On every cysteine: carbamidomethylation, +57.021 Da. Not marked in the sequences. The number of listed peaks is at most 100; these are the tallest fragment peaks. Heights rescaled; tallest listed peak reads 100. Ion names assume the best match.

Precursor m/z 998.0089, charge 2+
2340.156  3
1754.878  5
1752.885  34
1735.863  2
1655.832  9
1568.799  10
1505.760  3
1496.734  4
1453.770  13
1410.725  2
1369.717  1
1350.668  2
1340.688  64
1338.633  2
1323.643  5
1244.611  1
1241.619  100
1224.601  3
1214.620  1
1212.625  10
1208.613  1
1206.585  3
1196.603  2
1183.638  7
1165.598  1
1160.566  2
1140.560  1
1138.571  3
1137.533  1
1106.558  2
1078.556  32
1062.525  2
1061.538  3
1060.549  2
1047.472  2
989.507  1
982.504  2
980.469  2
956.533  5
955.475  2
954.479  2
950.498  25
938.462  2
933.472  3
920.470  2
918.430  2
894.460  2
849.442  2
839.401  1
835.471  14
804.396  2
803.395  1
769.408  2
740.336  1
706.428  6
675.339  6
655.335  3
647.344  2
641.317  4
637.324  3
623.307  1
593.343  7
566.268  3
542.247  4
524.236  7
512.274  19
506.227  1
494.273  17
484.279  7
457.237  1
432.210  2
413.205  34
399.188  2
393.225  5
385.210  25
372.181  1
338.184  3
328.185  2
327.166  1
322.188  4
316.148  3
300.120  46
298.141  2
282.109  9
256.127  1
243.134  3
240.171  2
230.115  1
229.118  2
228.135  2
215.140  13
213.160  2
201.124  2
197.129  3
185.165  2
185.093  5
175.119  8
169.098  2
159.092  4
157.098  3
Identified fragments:
- 157.098: internal-PS-CO
- 175.119: y1
- 185.093: internal-PS
- 185.165: internal-IV-CO
- 201.124: internal-VT
- 213.160: internal-IV
- 215.140: a2
- 229.118: internal-DI
- 243.134: b2
- 282.109: internal-PSD-H2O
- 300.120: internal-PSD
- 322.188: y2
- 328.185: internal-DIV
- 393.225: y3
- 413.205: internal-IPSD
- 494.273: y4
- 506.227: internal-VYQD
- 512.274: internal-PSDIV
- 524.236: b5-H2O
- 542.247: b5
- 593.343: y5
- 637.324: b6-H2O
- 655.335: b6
- 675.339: internal-PSDIVY
- 706.428: y6
- 835.471: y7
- 950.498: y8
- 1060.549: y9-H2O
- 1061.538: y9-NH3
- 1078.556: y9
- 1224.601: y10-NH3
- 1241.619: y10
- 1340.688: y11
- 1453.770: y12
- 1568.799: y13
- 1655.832: y14
- 1735.863: y15-NH3
- 1752.885: y15
Proposed peptides:
1) EIPSDIVYQDELVTAFR (prob. 99%)
Share of listed intensity explained: 75% | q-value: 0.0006 | Stretches of unproven order: E1-I2

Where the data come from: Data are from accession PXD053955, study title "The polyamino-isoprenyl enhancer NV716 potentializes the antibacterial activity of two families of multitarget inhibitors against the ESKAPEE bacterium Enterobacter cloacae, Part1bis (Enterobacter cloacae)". The sample under study is from Enterobacter cloacae. Sample details: strain: ATCC 23355; material: cell lysate; extract: streptavidin enrichment of click-labelled proteins. The digesting enzyme was trypsin. The instrument in this experiment was Q Exactive Plus. Note that fragments of known charge are reported as if singly charged.